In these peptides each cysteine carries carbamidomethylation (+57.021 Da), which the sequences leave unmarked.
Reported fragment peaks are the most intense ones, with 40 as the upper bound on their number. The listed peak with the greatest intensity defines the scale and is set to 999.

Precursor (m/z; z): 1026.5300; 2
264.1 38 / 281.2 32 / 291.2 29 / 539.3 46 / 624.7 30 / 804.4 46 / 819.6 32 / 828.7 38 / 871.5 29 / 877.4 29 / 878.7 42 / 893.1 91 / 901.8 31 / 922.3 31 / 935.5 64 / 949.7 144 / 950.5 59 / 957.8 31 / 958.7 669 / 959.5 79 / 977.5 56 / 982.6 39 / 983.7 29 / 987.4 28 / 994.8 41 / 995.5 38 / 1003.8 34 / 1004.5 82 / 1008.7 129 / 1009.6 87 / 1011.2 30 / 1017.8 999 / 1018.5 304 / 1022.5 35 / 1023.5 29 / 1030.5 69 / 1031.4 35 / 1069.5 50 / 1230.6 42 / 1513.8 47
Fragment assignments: no ion series assigned
Putative IDs: no peptide assigned
Measured neutral mass: 2051.045 Da

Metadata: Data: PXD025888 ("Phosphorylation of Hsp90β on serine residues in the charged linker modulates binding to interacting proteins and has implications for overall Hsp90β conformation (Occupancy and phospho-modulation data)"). Species: Homo sapiens. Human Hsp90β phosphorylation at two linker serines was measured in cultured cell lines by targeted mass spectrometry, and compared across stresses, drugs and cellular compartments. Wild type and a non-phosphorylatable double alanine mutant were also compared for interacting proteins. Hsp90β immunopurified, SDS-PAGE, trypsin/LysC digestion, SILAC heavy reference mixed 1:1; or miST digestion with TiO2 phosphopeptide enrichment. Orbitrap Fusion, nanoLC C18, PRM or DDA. Acquisition was done on Orbitrap Fusion. The fragment scans are low resolution (about ±0.5 m/z).